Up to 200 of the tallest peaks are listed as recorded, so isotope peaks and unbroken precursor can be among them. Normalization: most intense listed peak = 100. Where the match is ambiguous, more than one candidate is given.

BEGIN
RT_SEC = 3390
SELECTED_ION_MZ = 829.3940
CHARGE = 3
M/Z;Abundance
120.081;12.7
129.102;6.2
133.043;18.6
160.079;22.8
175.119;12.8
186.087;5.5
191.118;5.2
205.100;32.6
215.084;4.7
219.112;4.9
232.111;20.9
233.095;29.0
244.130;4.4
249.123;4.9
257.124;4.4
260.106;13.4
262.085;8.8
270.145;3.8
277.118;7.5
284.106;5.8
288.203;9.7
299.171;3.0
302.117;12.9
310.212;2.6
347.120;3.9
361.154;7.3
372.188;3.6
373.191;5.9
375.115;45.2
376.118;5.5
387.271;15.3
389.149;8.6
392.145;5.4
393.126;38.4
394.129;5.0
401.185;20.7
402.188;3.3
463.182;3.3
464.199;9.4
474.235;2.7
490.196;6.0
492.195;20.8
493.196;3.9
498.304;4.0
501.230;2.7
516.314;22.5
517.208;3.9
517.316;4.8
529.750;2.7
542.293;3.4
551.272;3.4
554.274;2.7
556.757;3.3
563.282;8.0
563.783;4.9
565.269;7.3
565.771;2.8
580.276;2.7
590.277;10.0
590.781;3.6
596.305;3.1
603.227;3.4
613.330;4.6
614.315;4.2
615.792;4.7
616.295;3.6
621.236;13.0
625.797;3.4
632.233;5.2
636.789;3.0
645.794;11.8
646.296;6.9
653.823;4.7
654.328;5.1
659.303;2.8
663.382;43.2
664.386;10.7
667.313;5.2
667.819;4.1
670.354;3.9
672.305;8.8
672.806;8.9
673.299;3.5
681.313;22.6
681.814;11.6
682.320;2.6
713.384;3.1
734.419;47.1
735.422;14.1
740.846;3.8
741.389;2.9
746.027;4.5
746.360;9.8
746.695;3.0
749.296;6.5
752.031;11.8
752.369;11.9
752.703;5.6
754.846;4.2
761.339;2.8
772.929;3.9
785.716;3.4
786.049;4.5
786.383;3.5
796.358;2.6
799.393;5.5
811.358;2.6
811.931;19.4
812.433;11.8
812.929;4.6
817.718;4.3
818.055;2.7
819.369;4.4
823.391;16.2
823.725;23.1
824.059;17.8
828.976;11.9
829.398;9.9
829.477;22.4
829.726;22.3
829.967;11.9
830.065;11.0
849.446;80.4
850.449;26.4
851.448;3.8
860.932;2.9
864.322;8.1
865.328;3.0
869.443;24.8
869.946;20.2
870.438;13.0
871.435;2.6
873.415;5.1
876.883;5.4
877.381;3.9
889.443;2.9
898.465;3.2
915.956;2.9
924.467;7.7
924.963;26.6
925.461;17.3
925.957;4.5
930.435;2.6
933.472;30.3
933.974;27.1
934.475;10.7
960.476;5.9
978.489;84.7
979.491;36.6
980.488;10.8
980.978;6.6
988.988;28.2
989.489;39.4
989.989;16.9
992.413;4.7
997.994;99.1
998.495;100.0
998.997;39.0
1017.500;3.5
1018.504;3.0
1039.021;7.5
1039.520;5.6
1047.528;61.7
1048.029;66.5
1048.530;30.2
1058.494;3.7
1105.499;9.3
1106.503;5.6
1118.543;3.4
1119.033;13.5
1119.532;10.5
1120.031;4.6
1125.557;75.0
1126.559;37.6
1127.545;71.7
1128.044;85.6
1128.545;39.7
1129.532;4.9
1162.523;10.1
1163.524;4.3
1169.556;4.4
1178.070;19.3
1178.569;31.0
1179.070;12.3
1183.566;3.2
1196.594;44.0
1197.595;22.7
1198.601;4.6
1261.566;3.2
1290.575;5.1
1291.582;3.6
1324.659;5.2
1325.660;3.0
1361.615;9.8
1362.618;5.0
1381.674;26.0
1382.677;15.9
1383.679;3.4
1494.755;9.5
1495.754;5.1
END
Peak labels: 120.08 = imm(F), 133.04 = imm(C(cam)), 175.12 = y1, 186.09 = internal-GQ, 191.12 = internal-AF-CO, 205.10 = a2, 215.08 = b2-H2O, 219.11 = internal-AF, 232.11 = internal-C[+57.0215]V-CO, 233.10 = b2, 244.13 = internal-DK, 249.12 = internal-FE-CO, 257.12 = internal-GQA, 260.11 = internal-C[+57.0215]V, 262.09 = internal-TC[+57.0215], 277.12 = internal-FE, 288.20 = y2, 299.17 = internal-LGQ, 361.15 = internal-TC[+57.0215]V, 372.19 = internal-QDK, 375.12 = b3-H2O, 376.12 = b3-H2O isotope, 387.27 = y3, 389.15 = internal-C[+57.0215]VE, 392.15 = internal-FED, 393.13 = b3, 394.13 = b3 isotope, 463.18 = internal-AFED, 464.20 = a4, 490.20 = internal-TC[+57.0215]VE, 492.20 = b4, 493.20 = b4 isotope, 498.30 = y4-H2O, 501.23 = internal-EQDK, 516.31 = y4, 517.21 = internal-C[+57.0215]VEQ, 517.32 = y4 isotope, 554.27 = y9-H2O++, 563.28 = y9++, 563.78 = y9++ isotope, 603.23 = b5-H2O, 621.24 = b5, 636.79 = b11-H2O++, 645.79 = b11++, 646.30 = b11++ isotope, 653.82 = y11-H2O++, 654.33 = y11-H2O++ isotope, 663.38 = y5, 664.39 = y5 isotope, 672.31 = b12-H2O++, 672.81 = b12-H2O++ isotope, 681.31 = b12++, 681.81 = b12++ isotope, 682.32 = b12++ 2nd isotope, 734.42 = y6, 735.42 = y6 isotope, 749.30 = b6, 752.03 = y19+++, 752.37 = y19+++ isotope, 752.70 = y19+++ 2nd isotope, 754.85 = b13++, 785.72 = y20+++, 786.05 = y20+++ isotope, 786.38 = y20+++ 2nd isotope, 811.93 = y14++, 812.43 = y14++ isotope, 812.93 = y14++ 2nd isotope, 819.37 = b14++, 823.39 = prec-H2O+++, 823.73 = prec-H2O+++ isotope, 824.06 = prec-H2O+++ 2nd isotope, 829.40 = prec+++, 829.73 = prec+++ isotope, 830.07 = prec+++ 2nd isotope, 849.45 = y7, 850.45 = y7 isotope, 851.45 = y7 2nd isotope, 860.93 = y15-NH3++, 864.32 = b7, 865.33 = b7 isotope, 869.44 = y15++, 869.95 = y15++ isotope, 876.88 = b15++, 877.38 = b15++ isotope, 924.47 = y16-H2O++, 924.96 = y16-NH3++, 925.46 = y16-NH3++ isotope, 925.96 = y16-NH3++ 2nd isotope, 933.47 = y16++, 933.97 = y16++ isotope, 934.48 = y16++ 2nd isotope, 960.48 = y8-H2O, 978.49 = y8, 979.49 = y8 isotope, 980.49 = y8 2nd isotope, 988.99 = y17-H2O++, 989.49 = y17-NH3++, 989.99 = y17-NH3++ isotope, 992.41 = b8, 997.99 = y17++, 998.50 = y17++ isotope, 999.00 = y17++ 2nd isotope, 1039.02 = y18-NH3++, 1039.52 = y18-NH3++ isotope, 1047.53 = y18++, 1048.03 = y18++ isotope, 1048.53 = y18++ 2nd isotope, 1105.50 = b9, 1106.50 = b9 isotope, 1118.54 = y19-H2O++, 1119.03 = y19-NH3++, 1119.53 = y19-NH3++ isotope, 1120.03 = y19-NH3++ 2nd isotope, 1125.56 = y9, 1126.56 = y9 isotope, 1127.55 = y19++, 1128.04 = y19++ isotope, 1128.55 = y19++ 2nd isotope, 1162.52 = b10, 1163.52 = b10 isotope, 1169.56 = y20-NH3++, 1178.07 = y20++, 1178.57 = y20++ isotope, 1179.07 = y20++ 2nd isotope, 1196.59 = y10, 1197.60 = y10 isotope, 1198.60 = y10 2nd isotope, 1290.58 = b11, 1291.58 = b11 isotope, 1324.66 = y11, 1325.66 = y11 isotope, 1361.62 = b12, 1362.62 = b12 isotope, 1381.67 = y12, 1382.68 = y12 isotope, 1383.68 = y12 2nd isotope, 1494.76 = y13, 1495.75 = y13 isotope
Match: MTC[+57.0215]VEQDKLGQAFEDAFEVLR (very strong, 99%)
Modifications: carbamidomethylation on C3
Chemical formula: C107H168N28O36S2
Share of listed intensity explained: 88%
Bonds covered: 20 of 20
Residues whose order the peaks leave open: none

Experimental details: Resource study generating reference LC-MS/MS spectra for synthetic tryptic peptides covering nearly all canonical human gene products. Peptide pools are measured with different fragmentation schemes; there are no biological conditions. Conditions of this sample: run type: standard. Fragmentation mode: HCD. The sample consists of synthetic peptides.